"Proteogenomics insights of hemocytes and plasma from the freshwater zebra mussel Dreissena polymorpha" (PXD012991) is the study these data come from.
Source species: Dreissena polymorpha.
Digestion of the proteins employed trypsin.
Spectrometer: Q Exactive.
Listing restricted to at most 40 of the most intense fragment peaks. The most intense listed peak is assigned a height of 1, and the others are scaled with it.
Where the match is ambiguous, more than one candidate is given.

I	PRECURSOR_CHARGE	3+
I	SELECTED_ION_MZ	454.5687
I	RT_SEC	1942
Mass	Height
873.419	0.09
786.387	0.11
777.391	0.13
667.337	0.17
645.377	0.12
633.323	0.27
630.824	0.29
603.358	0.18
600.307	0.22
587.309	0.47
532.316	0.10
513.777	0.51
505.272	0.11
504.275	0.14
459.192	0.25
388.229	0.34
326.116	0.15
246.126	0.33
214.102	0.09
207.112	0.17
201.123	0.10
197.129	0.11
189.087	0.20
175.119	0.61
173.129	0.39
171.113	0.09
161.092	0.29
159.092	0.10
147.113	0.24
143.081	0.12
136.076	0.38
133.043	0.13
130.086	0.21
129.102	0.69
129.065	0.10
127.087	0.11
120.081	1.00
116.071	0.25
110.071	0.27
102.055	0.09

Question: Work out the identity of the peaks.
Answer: 175.119 y1; 388.229 y3; 600.307 y5; 513.777 y9++; 587.309 y10++; 630.824 y11++; 189.087 b2; 161.092 a2; 120.081 imm(F)

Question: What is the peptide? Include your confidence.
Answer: TSFGNVRPDVNR
How sure: high

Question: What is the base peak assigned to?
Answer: m/z 120.081 is due to imm(F), that is, the immonium ion of phenylalanine.

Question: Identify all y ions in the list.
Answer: y1, y3, y5, y9, y10 and y11.

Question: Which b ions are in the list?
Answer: b2.